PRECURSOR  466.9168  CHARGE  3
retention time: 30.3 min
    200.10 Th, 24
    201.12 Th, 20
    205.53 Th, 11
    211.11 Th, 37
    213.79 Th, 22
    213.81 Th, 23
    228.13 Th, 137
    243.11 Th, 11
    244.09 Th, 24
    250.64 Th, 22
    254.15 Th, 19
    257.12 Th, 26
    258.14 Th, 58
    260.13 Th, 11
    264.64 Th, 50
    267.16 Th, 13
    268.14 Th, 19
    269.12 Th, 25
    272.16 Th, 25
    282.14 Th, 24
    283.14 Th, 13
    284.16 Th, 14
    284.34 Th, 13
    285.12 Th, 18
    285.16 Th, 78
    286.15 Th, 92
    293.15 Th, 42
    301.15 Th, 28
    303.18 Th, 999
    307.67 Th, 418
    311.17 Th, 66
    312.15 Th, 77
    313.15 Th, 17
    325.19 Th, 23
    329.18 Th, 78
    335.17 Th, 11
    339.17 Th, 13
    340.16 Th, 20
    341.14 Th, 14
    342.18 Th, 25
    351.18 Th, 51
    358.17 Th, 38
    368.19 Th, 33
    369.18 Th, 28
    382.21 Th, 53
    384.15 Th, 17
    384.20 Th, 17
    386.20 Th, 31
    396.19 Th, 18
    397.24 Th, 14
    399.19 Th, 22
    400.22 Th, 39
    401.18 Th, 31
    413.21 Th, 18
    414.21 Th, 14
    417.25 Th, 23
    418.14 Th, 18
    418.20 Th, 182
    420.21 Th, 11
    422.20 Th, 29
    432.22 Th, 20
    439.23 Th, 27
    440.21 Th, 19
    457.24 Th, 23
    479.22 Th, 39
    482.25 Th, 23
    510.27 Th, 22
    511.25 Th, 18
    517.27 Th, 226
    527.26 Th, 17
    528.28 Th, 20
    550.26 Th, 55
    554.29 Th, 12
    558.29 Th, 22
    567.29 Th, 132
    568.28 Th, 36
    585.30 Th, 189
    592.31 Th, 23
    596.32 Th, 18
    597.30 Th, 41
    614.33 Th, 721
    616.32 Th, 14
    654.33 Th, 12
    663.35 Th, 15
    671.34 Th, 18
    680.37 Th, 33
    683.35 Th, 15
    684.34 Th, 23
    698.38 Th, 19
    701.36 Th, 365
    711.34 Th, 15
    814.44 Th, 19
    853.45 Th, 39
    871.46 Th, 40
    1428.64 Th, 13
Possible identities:
  GK[Acetyl]TAQGLSPVDQR (fair)
  [Acetyl]-GKTAQGLSPVDQR (speculative)
The site of the modification is ambiguous.
Protein: E3 ubiquitin-protein ligase TRIM33 (TRIM33, Q9UPN9) | Taxon: Homo sapiens | Observed mass: 1397.729 Da
Ions assigned for the leading candidate: int(AQ) (200.10), int(LS) (201.12), b(2)-NH3+ (211.11), b(2)+ (228.13), int(DQ) (244.09), int(K[Acetyl]T-H2O) (254.15), int(AQG) (257.12), int(GLS) (258.14), b(5)++ (264.64), int(K[Acetyl]T) (272.16), int(TAQ-H2O) (283.14), int(SPV) (284.16), y(2)-NH3+ (286.15), b(6)++ (293.15), int(TAQ) (301.15), y(2)+ (303.18), y(5)++ (307.67), b(3)-H2O+ (311.17), b(3)-NH3+ (312.15), b(3)+ (329.18), y(6)-H2O++ (342.18), y(6)++ (351.18), int(TAQG) (358.17), b(4)-H2O+ (382.21), b(8)-H2O++ (384.20), int(QGLS) (386.20), int(LSPV) (397.24), int(SPVD) (399.19), b(4)+ (400.22), y(3)-NH3+ (401.18), y(3)+ (418.20), int(PVDQ) (440.21), b(5)-H2O+ (510.27), b(5)-NH3+ (511.25), y(4)+ (517.27), b(5)+ (528.28), b(6)-H2O+ (567.29), b(6)+ (585.30), y(5)-H2O+ (596.32), y(5)-NH3+ (597.30), y(5)+ (614.33), b(7)-H2O+ (680.37), y(6)-H2O+ (683.35), y(6)-NH3+ (684.34), b(7)+ (698.38), y(6)+ (701.36), y(7)+ (814.44), y(8)-H2O+ (853.45), y(8)+ (871.46)

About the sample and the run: The sample was prepared from Homo sapiens. Sample conditions: strain: HepG2; material: cells; health: hepatoblastoma; genotype: wild type; extract: lysine acetylation peptide enrichment (pan anti-Kac). The digestion used trypsin. Acquisition: HCD on Q Exactive HF.